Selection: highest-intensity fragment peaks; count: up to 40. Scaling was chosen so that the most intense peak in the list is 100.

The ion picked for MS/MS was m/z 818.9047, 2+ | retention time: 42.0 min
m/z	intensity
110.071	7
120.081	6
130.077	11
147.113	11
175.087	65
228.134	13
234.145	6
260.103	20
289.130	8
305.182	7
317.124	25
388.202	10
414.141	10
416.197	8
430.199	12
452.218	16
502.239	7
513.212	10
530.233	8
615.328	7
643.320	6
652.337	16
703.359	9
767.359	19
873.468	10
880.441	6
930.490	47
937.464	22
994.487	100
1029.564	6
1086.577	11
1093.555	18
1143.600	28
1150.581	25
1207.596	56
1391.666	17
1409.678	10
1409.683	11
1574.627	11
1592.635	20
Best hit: INW[Oxidation]GGVGGIDSIM[Oxidation]ASK [90%]
Mods: oxidation on W3 and oxidation on M13 | Chemical formula: C70H113N19O24S | Mass error: +1.3 ppm | Matched intensity: 73% | Cleavages seen: 13 of 15 | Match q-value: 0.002 | Source protein: Uncharacterized protein (EOD39_20582, A0A444UV08) | Position in protein: 83-98 | Residues the ladder does not order: I1-N2, S11-I12
Fragment matches: 147.113 -> y_1, 228.134 -> b_2, 234.145 -> y_2, 260.103 -> internal W[Oxidation]G, 289.130 -> internal NW[Oxidation]-CO, 305.182 -> y_3, 317.124 -> internal NW[Oxidation], 452.218 -> y_4, 615.328 -> a_6, 643.320 -> b_6, 652.337 -> y_6, 703.359 -> y_7-CH4SO, 767.359 -> y_7, 873.468 -> y_9-CH4SO, 880.441 -> y_8, 930.490 -> y_10-CH4SO, 937.464 -> y_9, 994.487 -> y_10, 1029.564 -> y_11-CH4SO, 1086.577 -> y_12-CH4SO, 1093.555 -> y_11, 1143.600 -> y_13-CH4SO, 1150.581 -> y_12, 1207.596 -> y_13, 1391.666 -> y_14-H2O, 1409.678 -> y_14

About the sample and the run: Species sampled: Acipenser baerii. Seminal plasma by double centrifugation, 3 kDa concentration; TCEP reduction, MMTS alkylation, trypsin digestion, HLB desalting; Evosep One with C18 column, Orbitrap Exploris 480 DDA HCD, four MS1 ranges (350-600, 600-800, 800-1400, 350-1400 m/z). Cleavage enzyme: trypsin. These spectra were measured on Orbitrap Exploris 480.